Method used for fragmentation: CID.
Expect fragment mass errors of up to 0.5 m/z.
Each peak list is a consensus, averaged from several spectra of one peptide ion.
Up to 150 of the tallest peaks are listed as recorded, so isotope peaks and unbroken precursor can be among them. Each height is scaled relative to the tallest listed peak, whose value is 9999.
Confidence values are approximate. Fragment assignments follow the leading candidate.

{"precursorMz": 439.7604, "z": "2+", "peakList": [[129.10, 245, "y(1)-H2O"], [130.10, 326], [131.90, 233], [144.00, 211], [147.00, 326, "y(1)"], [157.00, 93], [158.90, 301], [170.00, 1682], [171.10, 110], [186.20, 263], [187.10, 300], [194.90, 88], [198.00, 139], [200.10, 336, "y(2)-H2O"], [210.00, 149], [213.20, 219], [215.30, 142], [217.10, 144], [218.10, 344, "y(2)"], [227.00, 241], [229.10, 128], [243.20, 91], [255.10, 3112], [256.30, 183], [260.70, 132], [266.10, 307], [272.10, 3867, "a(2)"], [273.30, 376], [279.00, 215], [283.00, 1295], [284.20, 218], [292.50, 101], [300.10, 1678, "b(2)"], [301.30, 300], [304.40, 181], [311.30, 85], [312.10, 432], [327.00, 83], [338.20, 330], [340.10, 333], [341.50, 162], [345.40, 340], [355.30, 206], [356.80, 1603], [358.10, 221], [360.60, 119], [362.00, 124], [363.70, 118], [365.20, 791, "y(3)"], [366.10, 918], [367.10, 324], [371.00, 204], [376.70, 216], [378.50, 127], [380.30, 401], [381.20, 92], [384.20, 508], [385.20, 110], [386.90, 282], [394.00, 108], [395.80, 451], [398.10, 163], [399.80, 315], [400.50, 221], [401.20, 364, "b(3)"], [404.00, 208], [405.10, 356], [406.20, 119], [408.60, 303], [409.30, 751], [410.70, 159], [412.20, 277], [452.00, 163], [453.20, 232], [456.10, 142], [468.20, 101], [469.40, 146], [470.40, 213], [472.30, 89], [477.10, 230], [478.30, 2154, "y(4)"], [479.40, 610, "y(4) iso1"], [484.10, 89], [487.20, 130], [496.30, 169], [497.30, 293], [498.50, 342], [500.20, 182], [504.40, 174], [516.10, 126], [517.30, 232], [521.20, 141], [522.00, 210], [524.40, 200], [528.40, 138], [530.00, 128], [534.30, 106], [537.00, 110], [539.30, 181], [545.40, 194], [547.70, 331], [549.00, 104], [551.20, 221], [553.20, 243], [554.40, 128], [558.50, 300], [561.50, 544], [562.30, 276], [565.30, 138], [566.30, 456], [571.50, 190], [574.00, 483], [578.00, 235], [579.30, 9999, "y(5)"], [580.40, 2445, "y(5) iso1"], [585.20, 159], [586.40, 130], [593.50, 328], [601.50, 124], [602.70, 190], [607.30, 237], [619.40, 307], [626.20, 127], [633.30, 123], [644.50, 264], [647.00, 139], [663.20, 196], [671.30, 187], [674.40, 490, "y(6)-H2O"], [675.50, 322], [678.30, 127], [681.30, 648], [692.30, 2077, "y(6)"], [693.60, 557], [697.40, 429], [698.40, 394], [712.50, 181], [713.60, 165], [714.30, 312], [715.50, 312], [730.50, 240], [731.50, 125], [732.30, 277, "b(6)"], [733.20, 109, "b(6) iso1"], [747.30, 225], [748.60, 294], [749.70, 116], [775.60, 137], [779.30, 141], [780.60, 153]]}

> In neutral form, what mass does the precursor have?
Result 877.506 Da; calc: (m/z − 1.00728) × 2.

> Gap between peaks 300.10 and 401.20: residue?
That is a gap of 101.10, so it matches threonine (T) (residue mass 101.05).

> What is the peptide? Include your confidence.
WLTLFAK (confidence 0.99)

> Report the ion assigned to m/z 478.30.
The ion y(4) accounts for m/z 478.30: the last 4 residues (LFAK), charge 1+.

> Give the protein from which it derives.
Uncharacterized protein C18.17c (SPCC18.17c, O74867), residues 188 to 194.